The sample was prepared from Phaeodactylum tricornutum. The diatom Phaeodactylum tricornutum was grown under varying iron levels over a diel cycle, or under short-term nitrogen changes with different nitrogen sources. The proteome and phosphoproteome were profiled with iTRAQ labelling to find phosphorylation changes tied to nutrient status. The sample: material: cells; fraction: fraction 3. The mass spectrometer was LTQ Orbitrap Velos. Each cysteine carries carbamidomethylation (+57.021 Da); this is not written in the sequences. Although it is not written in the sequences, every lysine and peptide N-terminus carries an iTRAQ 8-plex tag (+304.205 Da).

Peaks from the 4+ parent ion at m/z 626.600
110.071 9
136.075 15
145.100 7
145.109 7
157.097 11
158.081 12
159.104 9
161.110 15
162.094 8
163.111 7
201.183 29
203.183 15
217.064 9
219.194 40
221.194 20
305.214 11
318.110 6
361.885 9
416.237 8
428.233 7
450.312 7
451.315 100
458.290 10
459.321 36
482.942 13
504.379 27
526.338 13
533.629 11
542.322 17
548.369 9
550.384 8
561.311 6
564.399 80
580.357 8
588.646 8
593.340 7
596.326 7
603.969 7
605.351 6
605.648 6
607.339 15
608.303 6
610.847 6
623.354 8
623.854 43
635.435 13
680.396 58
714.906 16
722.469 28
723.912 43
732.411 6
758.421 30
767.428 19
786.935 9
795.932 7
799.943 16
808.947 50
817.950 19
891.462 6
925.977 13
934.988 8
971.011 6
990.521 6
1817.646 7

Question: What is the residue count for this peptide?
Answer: 14 residues long.

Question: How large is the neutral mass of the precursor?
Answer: The neutral mass is 2502.371 Da, from (m/z − 1.00728) × 4.

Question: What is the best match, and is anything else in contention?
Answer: KM(ox)QAYLSSTM(ox)SALK, 0.99

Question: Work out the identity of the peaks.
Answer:
136.08	imm. Y
305.21	tag ion
451.32	y1
542.32	b4^2
564.40	y2
623.85	b5^2
635.44	y3
680.40	b6^2
714.91	b7-H2O^2
722.47	y4
723.91	b7^2
758.42	b8-H2O^2
767.43	b8^2
808.95	b9-H2O^2
817.95	b9^2
891.46	b10^2
925.98	b11-H2O^2
934.99	b11^2

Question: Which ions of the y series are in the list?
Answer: y1, y2, y3 and y4.

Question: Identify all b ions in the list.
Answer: b4, b5, b6, b7, b8, b9, b10 and b11.

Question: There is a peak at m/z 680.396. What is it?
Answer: m/z 680.396 is labelled b6^2, which refers to the first 6 residues (KMQAYL), charge 2+.